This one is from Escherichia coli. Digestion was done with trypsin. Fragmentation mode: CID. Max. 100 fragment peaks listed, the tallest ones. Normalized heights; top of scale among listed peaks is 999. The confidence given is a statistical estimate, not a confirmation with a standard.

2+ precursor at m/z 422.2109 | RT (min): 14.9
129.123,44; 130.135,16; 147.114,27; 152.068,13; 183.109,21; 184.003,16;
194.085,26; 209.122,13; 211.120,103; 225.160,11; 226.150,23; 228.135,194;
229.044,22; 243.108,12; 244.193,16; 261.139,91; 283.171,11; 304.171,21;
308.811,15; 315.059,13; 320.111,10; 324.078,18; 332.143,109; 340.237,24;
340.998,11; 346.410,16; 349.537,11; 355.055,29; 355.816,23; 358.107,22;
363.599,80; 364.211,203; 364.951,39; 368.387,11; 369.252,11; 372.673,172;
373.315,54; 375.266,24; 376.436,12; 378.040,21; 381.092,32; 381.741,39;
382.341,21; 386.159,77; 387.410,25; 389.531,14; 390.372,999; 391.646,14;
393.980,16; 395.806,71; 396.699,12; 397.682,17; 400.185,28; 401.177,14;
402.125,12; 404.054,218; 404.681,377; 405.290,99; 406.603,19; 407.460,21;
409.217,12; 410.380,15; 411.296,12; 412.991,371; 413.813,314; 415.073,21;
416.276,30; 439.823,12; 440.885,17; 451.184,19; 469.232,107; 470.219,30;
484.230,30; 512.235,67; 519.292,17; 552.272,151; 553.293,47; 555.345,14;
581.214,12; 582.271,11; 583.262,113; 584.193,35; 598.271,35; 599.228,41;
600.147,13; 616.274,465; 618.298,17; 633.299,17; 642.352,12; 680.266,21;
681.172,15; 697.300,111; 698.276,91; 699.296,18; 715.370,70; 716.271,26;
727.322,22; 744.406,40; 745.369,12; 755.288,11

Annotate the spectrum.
{"147.114": "y1", "228.135": "b2", "372.673": "y6 2+", "469.232": "y4", "484.230": "a4", "512.235": "b4", "583.262": "b5", "616.274": "y5", "633.299": "b6-CH4SO", "680.266": "b6-NH3", "697.300": "b6", "727.322": "y6-NH3"}

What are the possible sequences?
{"VQM(ox)HANK": "99%"}

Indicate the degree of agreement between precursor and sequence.
Using the theoretical m/z of 422.2107, one obtains an error of +0.4 ppm.

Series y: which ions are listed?
y1, y4, y5 and y6.